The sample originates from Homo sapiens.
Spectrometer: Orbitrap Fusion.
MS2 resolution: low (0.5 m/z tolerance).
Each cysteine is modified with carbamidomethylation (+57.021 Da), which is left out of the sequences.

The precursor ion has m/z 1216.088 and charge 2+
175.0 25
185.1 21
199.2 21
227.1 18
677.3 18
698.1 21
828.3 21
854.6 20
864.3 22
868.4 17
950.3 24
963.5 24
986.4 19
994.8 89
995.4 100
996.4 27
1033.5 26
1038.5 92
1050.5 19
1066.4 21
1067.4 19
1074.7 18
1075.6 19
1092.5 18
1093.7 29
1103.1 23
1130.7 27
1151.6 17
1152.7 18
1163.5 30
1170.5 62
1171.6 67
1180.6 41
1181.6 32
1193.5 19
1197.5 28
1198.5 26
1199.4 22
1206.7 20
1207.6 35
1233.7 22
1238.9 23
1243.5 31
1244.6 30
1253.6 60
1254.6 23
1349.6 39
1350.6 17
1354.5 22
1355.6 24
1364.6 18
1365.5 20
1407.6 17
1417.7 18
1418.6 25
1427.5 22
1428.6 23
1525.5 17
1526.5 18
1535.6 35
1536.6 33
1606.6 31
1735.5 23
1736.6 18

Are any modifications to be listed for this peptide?
Yes, as follows: a heavy SILAC label on K16 and a heavy SILAC label on R24.

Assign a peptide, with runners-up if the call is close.
LLESPGVEAGEGEAEK(+8)EEAGAQGR(+10)
Match confidence: secure, 99%

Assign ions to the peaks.
y1 185.1
a2 199.2
b2 227.1
y7 698.1
a9 or y17^2+ 868.4
y9 963.5
y20^2+ 995.4
y21^2+ 1038.5
y10-NH3 1075.6
y10 1092.5
y22^2+ 1103.1
y11 1163.5
y13 1349.6
y13 13C 1350.6
y15 1535.6
y15 13C 1536.6
y16 1606.6
y17 1735.5
y17 13C 1736.6